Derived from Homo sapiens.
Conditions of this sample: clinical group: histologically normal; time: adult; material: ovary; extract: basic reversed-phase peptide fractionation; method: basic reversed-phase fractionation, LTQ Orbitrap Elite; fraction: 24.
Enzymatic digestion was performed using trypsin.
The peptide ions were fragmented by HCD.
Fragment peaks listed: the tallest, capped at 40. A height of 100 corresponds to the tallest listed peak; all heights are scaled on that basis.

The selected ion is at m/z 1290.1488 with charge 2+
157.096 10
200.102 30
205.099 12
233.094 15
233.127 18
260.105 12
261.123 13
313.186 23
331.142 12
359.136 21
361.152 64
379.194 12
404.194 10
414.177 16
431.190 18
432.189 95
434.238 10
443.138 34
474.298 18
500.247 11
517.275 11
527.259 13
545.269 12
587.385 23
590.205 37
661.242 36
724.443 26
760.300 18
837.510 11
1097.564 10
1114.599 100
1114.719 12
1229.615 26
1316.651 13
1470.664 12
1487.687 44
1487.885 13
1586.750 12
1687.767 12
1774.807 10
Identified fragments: y4 = 474.30, y5 +L = 587.39, y6 +H = 724.44, b2 +TM = 233.09, b3 +Q = 361.15, b4 +A = 432.19, b5 +L = 545.27, b4-H2O = 414.18, b5-H2O = 527.26, a2 = 205.10, a4 = 404.19, a5 = 517.28, internal QAL = 313.19, internal MQA = 331.14
Interpretation: TMQALPYSTVGNSN[+0.9840]NYLHLSVLR, very weak; else TMQALPYSTVGN[+0.9840]SNNYLHLSVLR, very weak; else TMQALPYSTVGNSNN[+0.9840]YLHLSVLR, very weak
Localization is not certain.
Protein: Complement C3 (C3, P01024)
Residues: 440-462
Protein's organism: Homo sapiens